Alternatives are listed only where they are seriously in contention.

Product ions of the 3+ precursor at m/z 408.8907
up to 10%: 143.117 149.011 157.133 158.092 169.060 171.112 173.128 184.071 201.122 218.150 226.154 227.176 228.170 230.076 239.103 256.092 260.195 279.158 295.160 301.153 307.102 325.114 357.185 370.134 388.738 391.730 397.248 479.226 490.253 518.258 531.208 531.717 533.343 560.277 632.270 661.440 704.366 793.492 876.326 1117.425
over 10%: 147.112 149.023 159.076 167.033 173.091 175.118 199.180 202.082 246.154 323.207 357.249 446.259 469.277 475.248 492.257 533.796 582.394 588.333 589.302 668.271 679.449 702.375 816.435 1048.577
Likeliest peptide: SAEGSNPPKPLK (99%)
Theoretical neutral mass: 1223.6510 Da
Precursor error: -0.6 ppm
Share of listed intensity explained: 33%
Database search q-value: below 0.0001
From protein: Retinoblastoma-associated protein (RB1, P06400)
Protein positions: 862-873
Organism: Homo sapiens
Order not shown by the fragments: S1-A2, G4-S5, P8-K9
Peak labels: y_1 147.112 | b_2 159.076 | y_2 260.195 | internal PPK 323.207 | y_3 357.249 | y_7-17(2+) 388.738 | y_7(2+) 397.248 | y_9(2+) 469.277 | internal PPKPL 533.343 | y_10(2+) 533.796 | y_5 582.394 | y_6 679.449 | y_7 793.492 | y_10-18 1048.577

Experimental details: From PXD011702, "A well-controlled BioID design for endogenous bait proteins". Biological source: Homo sapiens. The protease used was trypsin. Measured on Q Exactive. Where isotope peaks gave a fragment's charge, it was converted to its singly charged m/z.